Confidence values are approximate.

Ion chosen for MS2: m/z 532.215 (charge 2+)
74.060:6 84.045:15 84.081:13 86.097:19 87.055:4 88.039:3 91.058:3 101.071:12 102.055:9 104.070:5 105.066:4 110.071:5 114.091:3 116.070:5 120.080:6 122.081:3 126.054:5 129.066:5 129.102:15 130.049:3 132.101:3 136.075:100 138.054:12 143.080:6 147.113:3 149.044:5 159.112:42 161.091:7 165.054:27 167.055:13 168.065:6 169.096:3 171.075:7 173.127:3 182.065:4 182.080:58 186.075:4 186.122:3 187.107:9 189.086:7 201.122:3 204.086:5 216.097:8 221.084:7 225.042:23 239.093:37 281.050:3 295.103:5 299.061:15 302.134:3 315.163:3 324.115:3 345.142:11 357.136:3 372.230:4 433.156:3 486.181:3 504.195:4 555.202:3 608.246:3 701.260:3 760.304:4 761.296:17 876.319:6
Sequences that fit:
* STEDASQYY (prob. 99%)
PTMs: none
Share of listed intensity explained: 39%
Backbone bonds with an ion: 5 of 8
Source protein: Tyrosine-protein phosphatase non-receptor type 3 (PTPN3, P26045)
Residues: 489-497
Protein's organism: Homo sapiens
Measured neutral mass: 1062.415 Da
Peaks accounted for:
74.060 6 imm. T
84.045 15 imm. E-H2O
84.081 13 unassigned
86.097 19 unassigned
87.055 4 unassigned
88.039 3 imm. D
91.058 3 unassigned
101.071 12 imm. Q
102.055 9 imm. E
104.070 5 unassigned
105.066 4 unassigned
110.071 5 unassigned
114.091 3 unassigned
116.070 5 unassigned
120.080 6 unassigned
122.081 3 unassigned
126.054 5 unassigned
129.066 5 unassigned
129.102 15 unassigned
130.049 3 unassigned
132.101 3 unassigned
136.075 100 imm. Y
138.054 12 unassigned
143.080 6 unassigned
147.113 3 unassigned
149.044 5 unassigned
159.112 42 unassigned
161.091 7 a2
165.054 27 unassigned
167.055 13 unassigned
168.065 6 unassigned
169.096 3 unassigned
171.075 7 b2-H2O
173.127 3 unassigned
182.065 4 unassigned
182.080 58 y1
186.075 4 unassigned
186.122 3 unassigned
187.107 9 unassigned
189.086 7 b2
201.122 3 unassigned
204.086 5 unassigned
216.097 8 unassigned
221.084 7 unassigned
225.042 23 unassigned
239.093 37 unassigned
281.050 3 unassigned
295.103 5 unassigned
299.061 15 unassigned
302.134 3 unassigned
315.163 3 unassigned
324.115 3 unassigned
345.142 11 y2
357.136 3 unassigned
372.230 4 unassigned
433.156 3 b4
486.181 3 b5-H2O
504.195 4 b5
555.202 3 unassigned
608.246 3 unassigned
701.260 3 b7-H2O
760.304 4 unassigned
761.296 17 unassigned
876.319 6 unassigned

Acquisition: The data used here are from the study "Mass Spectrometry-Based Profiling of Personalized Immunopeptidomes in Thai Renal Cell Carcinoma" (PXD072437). Sample: Homo sapiens. The sample: material: kidney tumour tissue; clinical group: renal cell carcinoma; extract: HLA class I immunopeptides (W6/32 immunoprecipitation); fraction: 11. The peptides were measured without protease digestion. Instrument | Q Exactive HF.